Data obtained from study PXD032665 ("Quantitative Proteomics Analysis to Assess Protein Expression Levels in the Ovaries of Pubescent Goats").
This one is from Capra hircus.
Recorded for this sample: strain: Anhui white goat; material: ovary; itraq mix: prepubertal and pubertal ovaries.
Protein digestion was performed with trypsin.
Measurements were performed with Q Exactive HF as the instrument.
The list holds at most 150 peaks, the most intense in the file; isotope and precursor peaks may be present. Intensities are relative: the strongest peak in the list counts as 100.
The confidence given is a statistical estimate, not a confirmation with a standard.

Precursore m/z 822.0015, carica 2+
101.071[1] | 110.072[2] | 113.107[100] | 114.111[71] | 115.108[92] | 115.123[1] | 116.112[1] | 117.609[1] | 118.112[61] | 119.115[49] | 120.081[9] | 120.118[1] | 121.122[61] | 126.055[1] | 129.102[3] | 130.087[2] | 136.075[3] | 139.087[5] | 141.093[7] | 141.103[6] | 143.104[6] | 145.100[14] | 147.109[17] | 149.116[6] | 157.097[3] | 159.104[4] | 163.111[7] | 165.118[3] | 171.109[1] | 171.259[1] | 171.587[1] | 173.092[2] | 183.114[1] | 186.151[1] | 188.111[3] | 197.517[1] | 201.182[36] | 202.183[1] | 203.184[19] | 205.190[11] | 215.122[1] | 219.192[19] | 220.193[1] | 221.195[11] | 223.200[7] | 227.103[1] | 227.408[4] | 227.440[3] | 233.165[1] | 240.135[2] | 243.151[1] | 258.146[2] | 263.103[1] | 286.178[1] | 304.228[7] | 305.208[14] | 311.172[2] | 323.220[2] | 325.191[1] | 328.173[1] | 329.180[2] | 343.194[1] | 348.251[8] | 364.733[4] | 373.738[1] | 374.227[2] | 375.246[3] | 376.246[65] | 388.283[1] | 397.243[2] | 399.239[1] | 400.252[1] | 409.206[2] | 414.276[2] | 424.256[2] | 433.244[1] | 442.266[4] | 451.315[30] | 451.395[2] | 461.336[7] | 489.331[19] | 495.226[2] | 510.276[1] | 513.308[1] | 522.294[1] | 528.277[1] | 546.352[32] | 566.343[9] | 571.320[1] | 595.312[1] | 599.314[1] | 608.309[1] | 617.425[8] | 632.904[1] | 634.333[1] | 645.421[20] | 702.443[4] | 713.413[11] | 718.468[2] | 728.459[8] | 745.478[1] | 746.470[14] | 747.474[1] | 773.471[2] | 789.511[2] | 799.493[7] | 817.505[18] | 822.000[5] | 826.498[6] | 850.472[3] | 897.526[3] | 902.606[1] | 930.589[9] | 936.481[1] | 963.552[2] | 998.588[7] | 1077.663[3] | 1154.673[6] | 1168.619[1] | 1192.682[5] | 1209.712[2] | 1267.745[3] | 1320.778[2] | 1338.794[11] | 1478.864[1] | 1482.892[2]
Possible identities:
- [iTRAQ8plex]-ALGVTALFDK[iTRAQ8plex]	high
Modified residues: an iTRAQ 8-plex tag on the N-terminus and an iTRAQ 8-plex tag on K10; Elemental formula: C62[13C]14H127N17[15N]2O20; Mass error: -1.9 ppm; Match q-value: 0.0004; Order taken from the database: none
Marked peaks: 113.107 reporter; 114.111 reporter; 115.108 reporter; 115.123 reporter; 116.112 reporter; 118.112 reporter; 119.115 reporter; 120.118 reporter; 121.122 reporter; 129.102 internal GV-28; 157.097 internal GV; 173.092 internal TA; 240.135 internal GVT-18; 258.146 internal GVT; 263.103 internal FD; 329.180 internal GVTA; 348.251 a1; 376.246 b1; 433.244 internal TALF; 451.315 y1; 461.336 a2; 489.331 b2; 546.352 b3; 566.343 y2; 617.425 a4; 645.421 b4; 713.413 y3; 728.459 b5-18; 746.470 b5; 747.474 b5 isotope; 789.511 a6; 799.493 b6-18; 817.505 b6; 822.000 precursor^2+; 826.498 y4; 897.526 y5; 930.589 b7; 998.588 y6; 1077.663 b8; 1154.673 y8; 1192.682 b9; 1267.745 y9